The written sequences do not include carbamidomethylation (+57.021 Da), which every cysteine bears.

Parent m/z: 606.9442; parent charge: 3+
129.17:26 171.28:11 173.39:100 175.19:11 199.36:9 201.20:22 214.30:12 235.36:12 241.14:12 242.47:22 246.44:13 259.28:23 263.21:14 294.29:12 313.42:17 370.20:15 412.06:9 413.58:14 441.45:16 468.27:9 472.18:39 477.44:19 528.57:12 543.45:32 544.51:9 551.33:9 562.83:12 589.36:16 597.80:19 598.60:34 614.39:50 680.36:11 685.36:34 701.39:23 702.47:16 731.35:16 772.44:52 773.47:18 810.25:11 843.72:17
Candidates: {"SIEEEEDVSVSSSHQR isolated at M+1": 0.30}
Precursor neutral mass: 1817.811 Da (M+1 peak)
Marked peaks: 175.19 = y1 | 614.39 = y5 | 701.39 = y6 | 551.33 = y10^2 | 680.36 = y12^2 | 201.20 = b2 | 173.39 = a2

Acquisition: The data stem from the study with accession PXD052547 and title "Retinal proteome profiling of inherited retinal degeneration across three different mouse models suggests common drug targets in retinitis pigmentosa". The sample was obtained from Mus musculus. The sample: material: retina; genotype: RhoP23H/WT heterozygous; health: retinitis pigmentosa model (autosomal dominant). enzyme=trypsin. Fragmentation by HCD; spectra measured on Orbitrap Fusion Lumos. Expect fragment mass errors of up to 0.5 m/z.